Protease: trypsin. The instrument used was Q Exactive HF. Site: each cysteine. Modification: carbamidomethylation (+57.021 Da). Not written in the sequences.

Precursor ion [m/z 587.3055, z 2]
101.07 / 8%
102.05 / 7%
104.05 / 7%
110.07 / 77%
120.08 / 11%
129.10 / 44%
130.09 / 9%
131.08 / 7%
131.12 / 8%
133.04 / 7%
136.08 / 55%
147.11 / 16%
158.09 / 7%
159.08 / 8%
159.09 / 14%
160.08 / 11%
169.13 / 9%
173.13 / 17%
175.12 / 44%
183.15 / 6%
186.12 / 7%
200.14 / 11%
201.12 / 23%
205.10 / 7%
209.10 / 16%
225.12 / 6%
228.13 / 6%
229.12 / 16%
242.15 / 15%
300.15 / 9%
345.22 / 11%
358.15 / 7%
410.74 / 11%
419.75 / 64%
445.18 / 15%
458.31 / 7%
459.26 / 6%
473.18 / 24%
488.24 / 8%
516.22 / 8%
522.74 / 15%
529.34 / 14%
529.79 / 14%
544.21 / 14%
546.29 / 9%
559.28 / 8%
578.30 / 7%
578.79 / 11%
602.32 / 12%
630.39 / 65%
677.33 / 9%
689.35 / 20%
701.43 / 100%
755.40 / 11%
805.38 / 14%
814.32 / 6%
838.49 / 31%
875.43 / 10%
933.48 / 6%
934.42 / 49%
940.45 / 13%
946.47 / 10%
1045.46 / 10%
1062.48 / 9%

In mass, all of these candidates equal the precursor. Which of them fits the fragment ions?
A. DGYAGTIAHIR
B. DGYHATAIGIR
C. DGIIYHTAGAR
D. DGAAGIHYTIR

Candidate B. Looking at matched b and y ions, we get 4 for A, 11 for B, 2 for C and 2 for D.

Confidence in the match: 0.99
Interpreted peaks:
y7+	701.43
imm. H	110.07
y6+	630.39
y8++	419.75
imm. Y	136.08
y1+	175.12
y8+	838.49
b4+	473.18
HA internal	209.10
AIG internal	242.15
a4+	445.18
y10++	529.79
y5+	529.34
b5+	544.21
y8-H2O++	410.74
y3+	345.22
precursor-NH3++	578.79
a5+	516.22
y4+	458.31
GYH internal	358.15
precursor-H2O++	578.30
y1-NH3+	158.09